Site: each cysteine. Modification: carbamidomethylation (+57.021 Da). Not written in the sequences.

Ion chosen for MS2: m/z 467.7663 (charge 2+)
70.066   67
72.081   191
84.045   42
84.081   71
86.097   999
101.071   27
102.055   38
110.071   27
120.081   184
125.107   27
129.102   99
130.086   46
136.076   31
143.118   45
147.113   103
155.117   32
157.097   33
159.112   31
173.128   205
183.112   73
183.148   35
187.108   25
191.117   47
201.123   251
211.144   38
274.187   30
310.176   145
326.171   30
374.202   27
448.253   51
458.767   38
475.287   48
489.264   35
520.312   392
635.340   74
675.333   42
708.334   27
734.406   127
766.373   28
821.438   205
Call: LSVDPIYK
ID confidence: confident, 99%
Molecular formula: C44H71N9O13
Monoisotopic mass: 933.5171 Da
Bonds covered: 6 of 7
Species: Nezara viridula
Neutral mass: 933.518 Da
Interpreted peaks: 86.097 immonium L/I | 520.312 y4 | 201.123 b2 | 173.128 a2 | 821.438 y7 | 72.081 immonium V | 310.176 y2 | 734.406 y6 | 147.113 y1 | 129.102 y1-H2O | 635.340 y5 | 183.112 b2-H2O | 84.081 immonium K-NH3 | 70.066 immonium P | 130.086 y1-NH3 | 211.144 internal-PI | 183.148 internal-PI-CO | 136.076 immonium Y | 159.112 internal-SV-CO | 326.171 internal-DPI | 187.108 internal-SV

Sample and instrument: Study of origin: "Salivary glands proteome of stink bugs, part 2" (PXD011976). Derived from Nezara viridula. Conditions of this sample: material: salivary glands; sex and stage: mature female; extract: soluble protein extract, trypsin digest. The protease used was trypsin. Tandem mass spectra were obtained on Q Exactive Plus.